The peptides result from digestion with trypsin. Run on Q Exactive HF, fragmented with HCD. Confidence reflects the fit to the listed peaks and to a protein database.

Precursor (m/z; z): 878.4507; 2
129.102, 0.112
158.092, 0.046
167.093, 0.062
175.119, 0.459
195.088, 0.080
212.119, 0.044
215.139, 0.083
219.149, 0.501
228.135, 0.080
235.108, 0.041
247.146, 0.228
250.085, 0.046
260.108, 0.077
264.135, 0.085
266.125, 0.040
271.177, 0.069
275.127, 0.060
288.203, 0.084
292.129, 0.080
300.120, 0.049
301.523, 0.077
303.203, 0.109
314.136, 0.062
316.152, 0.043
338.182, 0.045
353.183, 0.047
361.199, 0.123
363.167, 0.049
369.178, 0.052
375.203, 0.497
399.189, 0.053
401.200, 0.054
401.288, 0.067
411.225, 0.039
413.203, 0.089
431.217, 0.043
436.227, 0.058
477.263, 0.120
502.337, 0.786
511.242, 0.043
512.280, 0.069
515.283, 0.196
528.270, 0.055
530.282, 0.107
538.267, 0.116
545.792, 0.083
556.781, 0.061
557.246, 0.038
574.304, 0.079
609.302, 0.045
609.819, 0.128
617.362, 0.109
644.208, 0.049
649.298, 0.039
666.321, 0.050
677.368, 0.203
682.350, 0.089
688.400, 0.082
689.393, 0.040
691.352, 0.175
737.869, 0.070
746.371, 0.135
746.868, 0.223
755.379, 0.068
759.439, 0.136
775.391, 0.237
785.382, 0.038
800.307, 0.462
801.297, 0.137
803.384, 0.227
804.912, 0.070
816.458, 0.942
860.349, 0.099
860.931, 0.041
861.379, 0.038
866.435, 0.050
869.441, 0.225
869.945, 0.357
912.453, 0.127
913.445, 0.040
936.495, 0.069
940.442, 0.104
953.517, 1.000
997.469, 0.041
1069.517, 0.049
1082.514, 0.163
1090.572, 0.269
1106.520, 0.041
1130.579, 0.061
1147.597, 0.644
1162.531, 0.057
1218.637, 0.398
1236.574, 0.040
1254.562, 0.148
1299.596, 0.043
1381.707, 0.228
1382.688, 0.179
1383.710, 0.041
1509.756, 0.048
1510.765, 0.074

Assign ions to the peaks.
175.119,y1+ +R
288.203,y2+ +L
401.288,y3+ +L
502.337,y4+ +T
617.362,y5+ +D
688.400,y6+ +A
759.439,y7+ +A
816.458,y8+ +G
953.517,y9+ +H
477.263,y9++
1090.572,y10+ +H
545.792,y10++
1147.597,y11+ +G
574.304,y11++
1218.637,y12+ +A
609.819,y12++
1381.707,y13+ +Y
691.352,y13++
1509.756,y14+ +Q
755.379,y14++
804.912,y15++ +V
247.146,b2+ +FV
375.203,b3+ +Q
538.267,b4+ +Y
609.302,b5+ +A
666.321,b6+ +G
803.384,b7+ +H
940.442,b8+ +H
997.469,b9+ +G
1254.562,b12+ +AAD
158.092,y1-NH3+
271.177,y2-NH3+
936.495,y9-NH3+
1130.579,y11-NH3+
682.350,y13-H2O++
746.371,y14-H2O++
746.868,y14-NH3++
649.298,b6-NH3+
785.382,b7-H2O+
219.149,a2+
775.391,a7+
912.453,a8+
869.441,precursor-H2O++
869.945,precursor-NH3++
167.093,int GH-CO
195.088,int GH
215.139,int TL
228.135,int VQ
235.108,int YA
264.135,int QY-CO
266.125,int AGH
275.127,int HH
292.129,int QY
363.167,int QYA
1510.765,y14+ isotope

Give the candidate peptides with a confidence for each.
* FVQYAGHHGAADTLLR, probability 0.99

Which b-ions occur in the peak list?
b2, b3, b4, b5, b6, b7, b8, b9 and b12.

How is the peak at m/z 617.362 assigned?
That's y5+ at m/z 617.362, in other words the last 5 residues (DTLLR), charge 1+.

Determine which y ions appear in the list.
y1, y2, y3, y4, y5, y6, y7, y8, y9, y10, y11, y12, y13, y14 and y15.